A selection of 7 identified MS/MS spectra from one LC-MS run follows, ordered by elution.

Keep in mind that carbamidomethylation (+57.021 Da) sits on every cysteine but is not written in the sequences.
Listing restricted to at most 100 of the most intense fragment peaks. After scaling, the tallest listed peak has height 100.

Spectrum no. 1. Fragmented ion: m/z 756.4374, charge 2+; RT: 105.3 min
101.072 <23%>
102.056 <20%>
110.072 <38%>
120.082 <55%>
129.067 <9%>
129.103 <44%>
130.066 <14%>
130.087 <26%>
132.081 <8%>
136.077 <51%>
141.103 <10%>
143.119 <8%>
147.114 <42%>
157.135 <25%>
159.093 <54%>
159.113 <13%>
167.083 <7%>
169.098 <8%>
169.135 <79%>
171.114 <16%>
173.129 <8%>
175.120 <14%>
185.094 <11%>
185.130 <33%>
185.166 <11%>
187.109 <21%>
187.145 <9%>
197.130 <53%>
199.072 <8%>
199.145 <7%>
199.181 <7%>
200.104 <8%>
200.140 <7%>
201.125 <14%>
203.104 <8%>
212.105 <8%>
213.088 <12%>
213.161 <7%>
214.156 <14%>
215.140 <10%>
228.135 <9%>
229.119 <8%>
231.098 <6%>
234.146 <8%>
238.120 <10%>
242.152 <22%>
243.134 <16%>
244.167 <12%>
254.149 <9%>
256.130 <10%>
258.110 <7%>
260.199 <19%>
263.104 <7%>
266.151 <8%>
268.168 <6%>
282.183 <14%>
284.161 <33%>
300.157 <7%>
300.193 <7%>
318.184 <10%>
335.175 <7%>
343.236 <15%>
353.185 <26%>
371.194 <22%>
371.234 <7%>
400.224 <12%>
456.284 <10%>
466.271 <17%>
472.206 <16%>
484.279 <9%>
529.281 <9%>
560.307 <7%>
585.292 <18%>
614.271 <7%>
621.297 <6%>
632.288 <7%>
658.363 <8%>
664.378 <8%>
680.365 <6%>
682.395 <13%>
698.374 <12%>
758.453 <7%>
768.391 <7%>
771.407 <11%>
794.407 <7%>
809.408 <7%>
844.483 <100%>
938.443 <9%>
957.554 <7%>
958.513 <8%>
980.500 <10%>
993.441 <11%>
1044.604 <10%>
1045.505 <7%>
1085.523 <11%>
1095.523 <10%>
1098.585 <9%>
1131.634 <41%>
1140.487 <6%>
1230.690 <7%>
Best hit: IAPVSSIPSASEILK
Posterior probability: 90%
Mods: none | Formula: C68H118N16O22 | Bond coverage: 7 of 14 | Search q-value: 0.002
Peak assignments:
ion	m/z
y1	147.114
y2	260.199
y8	844.483
y10	1044.604
y11	1131.634
y13²⁺	664.378
b2	185.130
b3	282.183
y1-H2O	129.103
y1-NH3	130.087
a2	157.135
internal PSA-H2O	238.120
internal PSA	256.130
internal PVS-H2O	266.151
internal APV	268.168
internal PVS	284.161
internal PVSS	371.194
internal PSASE	472.206
internal PVSSI	484.279
internal PSASEI	585.292
imm. E	102.056

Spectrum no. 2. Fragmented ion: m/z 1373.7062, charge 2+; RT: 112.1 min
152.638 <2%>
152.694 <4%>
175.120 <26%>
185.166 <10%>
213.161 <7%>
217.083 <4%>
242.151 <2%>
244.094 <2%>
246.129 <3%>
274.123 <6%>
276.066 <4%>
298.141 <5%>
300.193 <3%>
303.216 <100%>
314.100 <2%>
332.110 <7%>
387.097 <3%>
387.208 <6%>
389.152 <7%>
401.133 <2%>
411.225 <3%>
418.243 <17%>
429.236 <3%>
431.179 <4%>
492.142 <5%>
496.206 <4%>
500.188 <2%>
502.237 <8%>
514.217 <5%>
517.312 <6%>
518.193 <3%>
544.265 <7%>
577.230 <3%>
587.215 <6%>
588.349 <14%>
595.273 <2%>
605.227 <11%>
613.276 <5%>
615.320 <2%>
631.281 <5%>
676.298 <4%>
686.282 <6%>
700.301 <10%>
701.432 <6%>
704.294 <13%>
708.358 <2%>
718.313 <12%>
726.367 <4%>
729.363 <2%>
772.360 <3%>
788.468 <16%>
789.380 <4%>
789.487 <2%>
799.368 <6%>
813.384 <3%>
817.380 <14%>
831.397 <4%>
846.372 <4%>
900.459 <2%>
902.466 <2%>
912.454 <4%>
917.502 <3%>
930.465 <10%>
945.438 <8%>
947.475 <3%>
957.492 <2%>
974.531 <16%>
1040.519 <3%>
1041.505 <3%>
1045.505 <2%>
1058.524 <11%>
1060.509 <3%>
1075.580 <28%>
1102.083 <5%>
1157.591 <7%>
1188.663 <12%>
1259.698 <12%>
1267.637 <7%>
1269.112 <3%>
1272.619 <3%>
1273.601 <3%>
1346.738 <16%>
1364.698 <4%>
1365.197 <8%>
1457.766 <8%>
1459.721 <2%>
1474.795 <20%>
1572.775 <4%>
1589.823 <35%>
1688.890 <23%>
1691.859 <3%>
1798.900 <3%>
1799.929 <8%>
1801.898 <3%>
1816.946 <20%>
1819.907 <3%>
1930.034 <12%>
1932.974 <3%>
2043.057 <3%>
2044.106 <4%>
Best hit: IVSEDCLLQVDQSAITGESLAVDKR
Posterior probability: 99%
Mods: only the fixed ones | Formula: C115H196N32O43S | Bond coverage: 23 of 24 | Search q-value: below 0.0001
Peak assignments:
ion	m/z
y1	175.120
y2	303.216
y3	418.243
y4	517.312
y5	588.349
y6	701.432
y7	788.468
y8	917.502
y9	974.531
y10	1075.580
y11	1188.663
y12	1259.698
y13	1346.738
y14	1474.795
y15	1589.823
y16	1688.890
y17	1816.946
y18	1930.034
y20²⁺	1102.083
y23²⁺	1267.637
b2	213.161
b3	300.193
b4	429.236
b5	544.265
b6	704.294
b7	817.380
b8	930.465
b9	1058.524
b10	1157.591
b11	1272.619
y14-NH3	1457.766
y17-NH3	1799.929
y17-NH3²⁺	900.459
b4-H2O	411.225
b6-H2O	686.282
b7-H2O	799.368
b8-H2O	912.454
b9-H2O	1040.519
b9-NH3	1041.505
a2	185.166
a6	676.298
a7	789.380
a8	902.466
prec-H2O²⁺	1364.698
prec-NH3²⁺	1365.197
internal SE	217.083
internal LQ	242.151
internal DQ	244.094
internal CL-CO	246.129
internal CL	274.123
internal DC	276.066
internal SED-H2O	314.100
internal SED	332.110
internal CLL	387.208
internal DCL	389.152
internal VSED	431.179
internal SEDC	492.142
internal DCLL	502.237
internal EDCL	518.193

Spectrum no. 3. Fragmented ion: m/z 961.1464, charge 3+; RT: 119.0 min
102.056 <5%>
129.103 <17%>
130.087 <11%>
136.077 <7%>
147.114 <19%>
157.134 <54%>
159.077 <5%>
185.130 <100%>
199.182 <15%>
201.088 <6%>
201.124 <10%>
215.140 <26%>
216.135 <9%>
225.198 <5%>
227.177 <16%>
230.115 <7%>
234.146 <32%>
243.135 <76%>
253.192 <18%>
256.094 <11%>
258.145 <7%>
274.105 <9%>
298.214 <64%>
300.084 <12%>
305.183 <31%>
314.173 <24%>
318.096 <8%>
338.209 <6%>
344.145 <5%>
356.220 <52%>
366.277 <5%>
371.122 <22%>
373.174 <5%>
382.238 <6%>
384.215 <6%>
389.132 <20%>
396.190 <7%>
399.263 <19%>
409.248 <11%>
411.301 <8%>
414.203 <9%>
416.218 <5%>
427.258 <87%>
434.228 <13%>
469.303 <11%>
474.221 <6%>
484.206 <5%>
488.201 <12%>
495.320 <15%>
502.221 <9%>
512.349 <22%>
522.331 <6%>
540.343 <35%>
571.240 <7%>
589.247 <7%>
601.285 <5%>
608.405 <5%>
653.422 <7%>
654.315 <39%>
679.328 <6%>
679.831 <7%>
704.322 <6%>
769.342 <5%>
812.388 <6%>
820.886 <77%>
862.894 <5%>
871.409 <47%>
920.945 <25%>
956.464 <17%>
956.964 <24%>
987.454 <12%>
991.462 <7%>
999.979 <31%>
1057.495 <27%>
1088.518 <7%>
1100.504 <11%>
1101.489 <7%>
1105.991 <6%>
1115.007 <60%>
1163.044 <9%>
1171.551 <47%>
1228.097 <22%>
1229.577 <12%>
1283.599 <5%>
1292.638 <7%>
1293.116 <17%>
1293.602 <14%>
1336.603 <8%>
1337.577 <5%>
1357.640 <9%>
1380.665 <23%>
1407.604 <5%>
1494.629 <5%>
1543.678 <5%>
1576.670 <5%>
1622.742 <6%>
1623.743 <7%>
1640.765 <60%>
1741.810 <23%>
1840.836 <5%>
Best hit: ALLELLDDSAVTPGETRPAYDGYEASK
Posterior probability: 99%
Mods: none | Formula: C126H197N31O46 | Bond coverage: 20 of 26 | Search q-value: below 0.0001
Peak assignments:
ion	m/z
y1	147.114
y2	234.146
y3	305.183
y4	434.228
y6	654.315
y7	769.342
y9²⁺	502.221
y10	1100.504
y12	1357.640
y12²⁺	679.328
y15	1640.765
y15²⁺	820.886
y16	1741.810
y16²⁺	871.409
y17²⁺	920.945
y18²⁺	956.464
y19²⁺	999.979
y20²⁺	1057.495
y21²⁺	1115.007
y22²⁺	1171.551
y23²⁺	1228.097
b2	185.130
b3	298.214
b4	427.258
b5	540.343
b6	653.422
y1-H2O	129.103
y1-NH3	130.087
y2-H2O	216.135
y4-H2O	416.218
y15-H2O	1622.742
y15-NH3	1623.743
y16-NH3²⁺	862.894
y19-NH3²⁺	991.462
y22-NH3²⁺	1163.044
y24-H2O²⁺	1283.599
b4-H2O	409.248
b5-H2O	522.331
a2	157.134
a4	399.263
a5	512.349
internal SA	159.077
internal LL-CO	199.182
internal EA	201.088
internal VT	201.124
internal LE-CO	215.140
internal LL	227.177
internal LE	243.135
internal DSA-H2O	256.094
internal SAV	258.145
internal DSA	274.105
internal DDS-H2O	300.084
internal DDS	318.096
internal LLE-H2O	338.209
internal LDD	344.145
internal LLE	356.220
internal DSAV	373.174
internal DDSA	389.132
internal LLEL	469.303
imm. E	102.056
imm. Y	136.077
y12²⁺ M+1	679.831
y18²⁺ M+1	956.964

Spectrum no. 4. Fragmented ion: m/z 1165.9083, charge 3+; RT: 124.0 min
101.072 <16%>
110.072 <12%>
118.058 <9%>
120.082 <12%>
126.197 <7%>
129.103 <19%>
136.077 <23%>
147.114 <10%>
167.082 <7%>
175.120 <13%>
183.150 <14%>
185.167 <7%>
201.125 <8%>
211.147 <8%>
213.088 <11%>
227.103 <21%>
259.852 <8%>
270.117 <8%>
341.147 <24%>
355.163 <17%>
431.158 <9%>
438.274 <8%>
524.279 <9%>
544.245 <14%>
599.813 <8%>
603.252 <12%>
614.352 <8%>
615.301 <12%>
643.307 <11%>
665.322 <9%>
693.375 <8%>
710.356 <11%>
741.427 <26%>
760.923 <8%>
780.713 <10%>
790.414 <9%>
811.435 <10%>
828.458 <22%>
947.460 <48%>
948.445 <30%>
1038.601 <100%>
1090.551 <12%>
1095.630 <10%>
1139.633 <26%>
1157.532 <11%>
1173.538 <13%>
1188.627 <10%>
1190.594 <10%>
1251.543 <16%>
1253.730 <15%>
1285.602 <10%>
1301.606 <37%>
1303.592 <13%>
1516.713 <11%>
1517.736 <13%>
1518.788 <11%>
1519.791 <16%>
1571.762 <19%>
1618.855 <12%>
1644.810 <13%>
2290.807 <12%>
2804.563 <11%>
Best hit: KEFEEGGGLPEQPENPDFNELTPLSPEIINR
Posterior probability: 90%
Mods: none | Formula: C154H235N39O54 | Bond coverage: 8 of 30 | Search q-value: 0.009
Peak assignments:
ion	m/z
y1	175.120
y6	741.427
y7	828.458
y9	1038.601
y10	1139.633
b9	947.460
b11	1173.538
b12	1301.606
y7-NH3	811.435
internal PEN	341.147
internal PEQ	355.163
imm. Q	101.072
imm. F	120.082

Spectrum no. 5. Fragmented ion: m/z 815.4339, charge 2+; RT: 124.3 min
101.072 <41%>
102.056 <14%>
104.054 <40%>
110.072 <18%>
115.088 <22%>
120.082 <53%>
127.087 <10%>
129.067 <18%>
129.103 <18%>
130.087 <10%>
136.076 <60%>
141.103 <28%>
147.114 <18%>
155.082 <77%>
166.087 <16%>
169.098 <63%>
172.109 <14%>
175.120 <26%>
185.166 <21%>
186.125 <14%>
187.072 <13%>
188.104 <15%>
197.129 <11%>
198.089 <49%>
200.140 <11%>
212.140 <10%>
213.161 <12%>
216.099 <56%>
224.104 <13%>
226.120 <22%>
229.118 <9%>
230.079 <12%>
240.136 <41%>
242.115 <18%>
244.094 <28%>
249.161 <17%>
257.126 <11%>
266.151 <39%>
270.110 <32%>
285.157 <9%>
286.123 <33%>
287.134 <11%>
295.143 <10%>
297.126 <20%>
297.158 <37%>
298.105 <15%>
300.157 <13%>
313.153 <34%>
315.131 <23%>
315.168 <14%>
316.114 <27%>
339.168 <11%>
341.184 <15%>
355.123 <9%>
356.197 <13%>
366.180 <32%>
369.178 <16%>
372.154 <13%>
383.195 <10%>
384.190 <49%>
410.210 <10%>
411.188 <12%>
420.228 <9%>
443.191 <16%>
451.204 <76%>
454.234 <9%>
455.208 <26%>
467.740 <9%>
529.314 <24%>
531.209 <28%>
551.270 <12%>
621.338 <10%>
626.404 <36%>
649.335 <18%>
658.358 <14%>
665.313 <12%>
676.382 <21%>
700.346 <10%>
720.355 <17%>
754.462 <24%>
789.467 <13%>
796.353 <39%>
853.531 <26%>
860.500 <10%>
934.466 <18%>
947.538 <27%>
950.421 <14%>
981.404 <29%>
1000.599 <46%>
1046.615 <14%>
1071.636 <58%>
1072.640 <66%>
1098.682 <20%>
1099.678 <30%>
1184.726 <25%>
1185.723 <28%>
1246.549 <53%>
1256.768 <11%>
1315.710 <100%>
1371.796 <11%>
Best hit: NTVPGDVSALFPSGLR
Posterior probability: 99%
Mods: none | Formula: C72H116N20O23 | Bond coverage: 9 of 15 | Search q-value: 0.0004
Peak assignments:
ion	m/z
y1	175.120
y5	529.314
y6	676.382
y7	789.467
y8	860.500
y9	947.538
y10	1046.615
y13	1315.710
y13²⁺	658.358
b2	216.099
b3	315.168
b2-H2O	198.089
b3-H2O	297.158
a2	188.104
imm. F	120.082
Probably mixed in: GSPAAPPAPGMGGMPGMF/2 at m/z 815.37, with y1 166.087, b3 242.115, y2 297.126, b4 313.153, b5 384.190, y4 451.204, b8 649.335, y10 981.404, y13 1246.549

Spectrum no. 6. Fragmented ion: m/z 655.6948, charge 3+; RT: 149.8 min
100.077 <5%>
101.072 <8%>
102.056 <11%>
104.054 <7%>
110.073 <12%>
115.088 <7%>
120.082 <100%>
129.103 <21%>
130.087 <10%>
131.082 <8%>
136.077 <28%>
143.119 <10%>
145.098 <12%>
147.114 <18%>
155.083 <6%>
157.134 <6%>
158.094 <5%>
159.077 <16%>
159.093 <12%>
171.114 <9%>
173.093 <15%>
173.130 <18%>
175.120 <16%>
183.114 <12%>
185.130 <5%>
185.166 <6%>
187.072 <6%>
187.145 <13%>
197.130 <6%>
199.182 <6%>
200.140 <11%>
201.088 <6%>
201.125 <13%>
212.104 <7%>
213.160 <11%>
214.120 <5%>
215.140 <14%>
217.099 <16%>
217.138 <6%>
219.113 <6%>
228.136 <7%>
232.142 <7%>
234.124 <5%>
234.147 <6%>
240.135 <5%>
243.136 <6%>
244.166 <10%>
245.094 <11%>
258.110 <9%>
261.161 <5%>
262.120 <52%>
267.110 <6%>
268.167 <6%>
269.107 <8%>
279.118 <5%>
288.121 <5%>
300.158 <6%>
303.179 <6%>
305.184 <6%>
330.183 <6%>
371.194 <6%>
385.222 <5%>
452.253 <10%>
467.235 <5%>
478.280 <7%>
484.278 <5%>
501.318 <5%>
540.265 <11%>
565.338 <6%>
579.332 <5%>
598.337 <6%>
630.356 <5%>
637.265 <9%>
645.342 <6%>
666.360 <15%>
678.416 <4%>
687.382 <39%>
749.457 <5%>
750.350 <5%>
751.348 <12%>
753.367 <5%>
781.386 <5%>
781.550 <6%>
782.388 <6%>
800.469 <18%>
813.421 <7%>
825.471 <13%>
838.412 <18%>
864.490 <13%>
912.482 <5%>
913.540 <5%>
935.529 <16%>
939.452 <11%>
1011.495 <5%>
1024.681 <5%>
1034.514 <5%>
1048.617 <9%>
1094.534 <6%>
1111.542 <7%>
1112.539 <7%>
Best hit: MHTVAPNLSTLIGEVVGAR
Posterior probability: 99%
Mods: none | Formula: C85H145N25O26S | Bond coverage: 10 of 18 | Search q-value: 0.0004
Peak assignments:
ion	m/z
y1	175.120
y3	303.179
y5	501.318
y6	630.356
y7	687.382
y8	800.469
y9	913.540
b2	269.107
b5	540.265
b7	751.348
y1-NH3	158.094
y4-NH3	385.222
y5-NH3	484.278
b9-H2O²⁺	467.235
b10-H2O	1034.514
imm. E	102.056
imm. M	104.054
imm. H	110.073

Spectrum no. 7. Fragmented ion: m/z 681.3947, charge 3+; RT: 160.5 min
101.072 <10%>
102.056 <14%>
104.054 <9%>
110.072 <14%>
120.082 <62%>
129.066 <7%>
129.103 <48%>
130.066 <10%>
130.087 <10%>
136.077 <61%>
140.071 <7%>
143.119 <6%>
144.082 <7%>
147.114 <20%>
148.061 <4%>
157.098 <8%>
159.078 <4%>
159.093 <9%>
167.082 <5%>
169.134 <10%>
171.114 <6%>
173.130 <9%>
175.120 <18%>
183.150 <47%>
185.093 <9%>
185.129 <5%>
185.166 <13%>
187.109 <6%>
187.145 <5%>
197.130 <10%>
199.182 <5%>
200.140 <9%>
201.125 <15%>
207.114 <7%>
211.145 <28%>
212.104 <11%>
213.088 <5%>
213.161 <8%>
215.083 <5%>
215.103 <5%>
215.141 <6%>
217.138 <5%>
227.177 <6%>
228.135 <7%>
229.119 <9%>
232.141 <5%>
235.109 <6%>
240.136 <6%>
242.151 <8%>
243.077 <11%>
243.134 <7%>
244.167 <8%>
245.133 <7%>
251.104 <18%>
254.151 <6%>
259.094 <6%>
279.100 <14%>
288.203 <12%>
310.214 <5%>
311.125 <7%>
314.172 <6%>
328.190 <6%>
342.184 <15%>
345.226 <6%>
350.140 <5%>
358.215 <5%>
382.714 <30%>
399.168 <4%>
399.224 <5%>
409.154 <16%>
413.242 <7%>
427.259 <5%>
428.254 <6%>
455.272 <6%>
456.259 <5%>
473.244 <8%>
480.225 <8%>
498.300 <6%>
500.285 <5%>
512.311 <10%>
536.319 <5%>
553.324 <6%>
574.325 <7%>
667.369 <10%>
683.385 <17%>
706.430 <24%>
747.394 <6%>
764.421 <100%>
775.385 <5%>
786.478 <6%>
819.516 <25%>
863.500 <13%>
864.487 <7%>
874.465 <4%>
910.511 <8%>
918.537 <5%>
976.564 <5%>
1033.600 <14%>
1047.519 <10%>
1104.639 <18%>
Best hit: GVPIMLLDVAGLVPNAHLGR
Posterior probability: 99%
Mods: none | Formula: C92H156N26O24S | Bond coverage: 12 of 19 | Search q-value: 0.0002
Peak assignments:
ion	m/z
y1	175.120
y2	232.141
y3	345.226
y5	553.324
y6	667.369
y7	764.421
y7²⁺	382.714
y8	863.500
y9	976.564
y10	1033.600
y11	1104.639
b2	157.098
b3	254.151
y7-NH3	747.394
b7-H2O	706.430
a2	129.103
internal VAG	228.135
internal AGL	242.151
internal VPI	310.214
internal LDV	328.190
internal IML	358.215
internal LDVA	399.224
internal PIML	455.272
internal MLLD	473.244
internal PIMLLD	683.385
imm. M	104.054
imm. H	110.072

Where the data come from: The analysed material came from Candida albicans. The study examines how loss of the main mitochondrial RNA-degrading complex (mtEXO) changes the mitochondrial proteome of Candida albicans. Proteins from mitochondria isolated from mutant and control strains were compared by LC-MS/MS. The sample: material: isolated mitochondria; extract: FASP trypsin digest. The peptides come from proteins digested with trypsin. Fragmentation by HCD; spectra measured on LTQ Orbitrap Elite.